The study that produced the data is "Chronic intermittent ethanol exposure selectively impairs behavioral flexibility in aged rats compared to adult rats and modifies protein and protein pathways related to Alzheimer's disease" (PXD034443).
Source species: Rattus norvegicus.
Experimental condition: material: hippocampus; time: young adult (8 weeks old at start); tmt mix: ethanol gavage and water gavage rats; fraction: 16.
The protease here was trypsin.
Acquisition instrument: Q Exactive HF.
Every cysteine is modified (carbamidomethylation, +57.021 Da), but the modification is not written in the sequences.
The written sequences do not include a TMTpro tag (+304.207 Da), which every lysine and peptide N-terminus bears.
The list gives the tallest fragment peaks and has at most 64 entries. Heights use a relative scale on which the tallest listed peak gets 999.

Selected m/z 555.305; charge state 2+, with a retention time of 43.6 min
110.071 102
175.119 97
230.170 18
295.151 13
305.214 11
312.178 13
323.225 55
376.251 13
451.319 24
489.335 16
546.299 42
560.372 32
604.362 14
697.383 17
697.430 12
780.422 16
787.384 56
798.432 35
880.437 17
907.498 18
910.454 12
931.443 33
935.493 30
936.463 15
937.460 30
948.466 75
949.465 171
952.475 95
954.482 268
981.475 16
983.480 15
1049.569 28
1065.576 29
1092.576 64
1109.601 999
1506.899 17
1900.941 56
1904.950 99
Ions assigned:
mz,ion
175.119,y1 +R
312.178,y2 +H
697.383,b4
798.432,b5 +T
935.493,b6 +H
295.151,y2-NH3
780.422,b5-H2O
907.498,a6
546.299,precursor-H2O 2+
1109.601,precursor
110.071,imm(H)
305.214,cleaved tag
Interpretation: SGTFTHR - outside chance, 35%
Neutral mass: 1108.595 Da